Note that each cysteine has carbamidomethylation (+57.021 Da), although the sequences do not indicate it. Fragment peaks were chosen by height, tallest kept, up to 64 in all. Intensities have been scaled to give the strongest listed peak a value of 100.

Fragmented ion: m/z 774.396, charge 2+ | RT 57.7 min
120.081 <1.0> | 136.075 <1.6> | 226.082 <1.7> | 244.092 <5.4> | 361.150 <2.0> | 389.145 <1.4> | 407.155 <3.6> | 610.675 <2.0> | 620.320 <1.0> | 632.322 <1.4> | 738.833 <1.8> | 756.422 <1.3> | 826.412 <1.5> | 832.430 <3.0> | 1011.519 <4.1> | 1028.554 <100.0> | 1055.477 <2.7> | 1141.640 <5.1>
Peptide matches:
1. ENYIPVSLFYFR, probability 0.90
Modified residues: none | Backbone bonds with an ion: 5 of 11 | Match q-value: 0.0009 | Protein: Glutathione synthase substrate-binding domain-containing protein (PPAR00522_LOCUS19362, A0A7S0VK05) | Protein positions: 45-56 | Order taken from the database: E1-N2, P5-V6, S7-L8, F9-R12
Fragment assignments: imm. F at 120.081; imm. Y at 136.075; b2-H2O at 226.082; b2 at 244.092; b3-H2O at 389.145; b3 at 407.155; y4 at 632.322; y6 at 832.430; y8-NH3 at 1011.519; y8 at 1028.554; y9 at 1141.640

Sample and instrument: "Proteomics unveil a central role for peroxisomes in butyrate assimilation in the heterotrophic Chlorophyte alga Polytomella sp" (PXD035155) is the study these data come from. The sample was prepared from Polytomella sp. SAG 198.80. Experimental condition: strain: SAG 198.80; material: cells; medium: HAP medium with acetate (1 gC/L); time: exponential growth phase. The digesting enzyme was trypsin. Mass spectrometer: Q Exactive HF.